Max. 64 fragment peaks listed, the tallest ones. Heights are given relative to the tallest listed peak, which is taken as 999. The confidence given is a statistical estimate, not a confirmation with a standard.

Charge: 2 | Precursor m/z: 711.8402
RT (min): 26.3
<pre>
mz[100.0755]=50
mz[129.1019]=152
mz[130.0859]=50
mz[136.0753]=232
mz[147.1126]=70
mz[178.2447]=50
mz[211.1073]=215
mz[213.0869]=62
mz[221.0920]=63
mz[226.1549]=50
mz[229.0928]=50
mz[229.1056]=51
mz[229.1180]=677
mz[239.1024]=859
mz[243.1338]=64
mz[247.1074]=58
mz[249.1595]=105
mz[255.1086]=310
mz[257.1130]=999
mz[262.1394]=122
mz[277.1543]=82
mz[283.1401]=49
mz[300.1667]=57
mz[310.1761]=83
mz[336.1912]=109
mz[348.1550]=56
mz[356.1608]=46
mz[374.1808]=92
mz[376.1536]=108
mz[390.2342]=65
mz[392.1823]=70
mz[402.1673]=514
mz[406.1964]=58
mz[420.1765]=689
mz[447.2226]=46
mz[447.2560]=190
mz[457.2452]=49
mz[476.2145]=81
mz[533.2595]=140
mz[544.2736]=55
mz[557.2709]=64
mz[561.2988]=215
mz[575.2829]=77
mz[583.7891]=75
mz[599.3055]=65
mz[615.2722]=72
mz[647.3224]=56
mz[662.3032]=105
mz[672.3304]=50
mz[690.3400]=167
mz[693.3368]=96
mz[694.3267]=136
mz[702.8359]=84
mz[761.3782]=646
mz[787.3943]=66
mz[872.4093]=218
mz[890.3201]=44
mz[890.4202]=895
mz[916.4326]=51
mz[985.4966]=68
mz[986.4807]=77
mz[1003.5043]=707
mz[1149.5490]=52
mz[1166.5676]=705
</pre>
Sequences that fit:
- (+26)-ETYLEAENGKDK [0.90]
Modified residues: an acetaldehyde adduct on the N-terminus | Theoretical neutral mass: 1421.6674 Da | Precursor mass error: -1.1 ppm | Explained intensity: 79% | Bond coverage: 10 of 11 | Precursor neutral mass: 1421.666 Da
Peaks accounted for: b2 at 257.1130; y8 at 890.4202; b2-H2O at 239.1024; y9 at 1003.5043; y10 at 1166.5676; b3 at 420.1765; a2 at 229.1180; y7 at 761.3782; b3-H2O at 402.1673; immonium Y at 136.0753; y8-H2O at 872.4093; y5 at 561.2988; y4 at 447.2560; y6 at 690.3400; y1-H2O at 129.1019; b4 at 533.2595; y2 at 262.1394; b5 at 662.3032; internal YL-CO at 249.1595; parent-H2O(2+) at 702.8359; internal YL at 277.1543; y9-NH3 at 986.4807; y10(2+) at 583.7891; a3 at 392.1823; y1 at 147.1126; y9-H2O at 985.4966; y3 at 390.2342; internal LE at 243.1338; internal YLE at 406.1964; internal NGK at 300.1667; y5-NH3 at 544.2736; y10-NH3 at 1149.5490; y1-NH3 at 130.0859; y6-H2O at 672.3304

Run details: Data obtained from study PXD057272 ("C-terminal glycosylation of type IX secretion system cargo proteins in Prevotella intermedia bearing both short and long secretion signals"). Species of origin: Prevotella intermedia ATCC 25611 = DSM 20706. Sample details: strain: ATCC 25611; medium: brain-heart infusion and tryptic soy broth with hemin, vitamin K and cysteine; time: 24 h growth. Enzyme: trypsin. Which instrument? Orbitrap Fusion Lumos.